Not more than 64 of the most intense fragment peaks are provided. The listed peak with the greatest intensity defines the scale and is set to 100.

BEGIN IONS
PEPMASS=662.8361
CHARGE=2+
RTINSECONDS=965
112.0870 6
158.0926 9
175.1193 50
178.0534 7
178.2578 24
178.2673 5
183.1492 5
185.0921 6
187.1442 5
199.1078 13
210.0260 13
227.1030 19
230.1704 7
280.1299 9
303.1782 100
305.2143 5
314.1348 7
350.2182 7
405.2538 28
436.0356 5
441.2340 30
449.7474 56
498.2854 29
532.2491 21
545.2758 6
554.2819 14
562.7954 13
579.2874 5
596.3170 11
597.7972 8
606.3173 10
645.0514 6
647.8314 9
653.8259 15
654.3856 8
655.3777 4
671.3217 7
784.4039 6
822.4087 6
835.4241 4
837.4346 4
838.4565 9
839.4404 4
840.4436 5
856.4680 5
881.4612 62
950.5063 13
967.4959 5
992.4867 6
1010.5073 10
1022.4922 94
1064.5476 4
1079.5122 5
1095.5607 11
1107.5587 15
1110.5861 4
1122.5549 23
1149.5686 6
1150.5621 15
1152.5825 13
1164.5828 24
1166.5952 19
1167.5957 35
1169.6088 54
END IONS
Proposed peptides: {"(+42.01)-ASPEPLRGGDGAR": "99%"}
Calculated monoisotopic mass: 1323.6531 Da | Mass error: +3.4 ppm | Bond coverage: 7 of 12 | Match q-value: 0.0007 | Taxon: Mus musculus | Observed mass: 1323.658 Da
Annotated peaks: Imm-R-NH3 112.09; y1-NH3 158.09; y1 175.12; int. SP 185.09; int. PE-CO 199.11; int. PE 227.10; b3-H2O 280.13; y3 303.18; int. SPE 314.13; y9-NH3++ 441.23; y9++ 449.75; y6 532.25; y11-NH3++ 554.28; y11++ 562.80; int. PLRGGD 596.32; y12-NH3++ 597.80; y12++ 606.32; precursor-H2O++ 653.83; y7-NH3 671.32; y8-NH3 784.40; y9-NH3 881.46; y10-NH3 1010.51; b10 1022.49; b11 1079.51; y11-NH3 1107.56; a12 1122.55; b12 1150.56

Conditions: Species of origin: Mus musculus. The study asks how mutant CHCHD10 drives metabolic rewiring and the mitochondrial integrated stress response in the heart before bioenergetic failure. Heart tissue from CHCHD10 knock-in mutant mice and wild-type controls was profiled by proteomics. Conditions of this sample: material: heart. The digesting enzyme was trypsin. Precursors were fragmented using HCD; instrument: Orbitrap Fusion Lumos.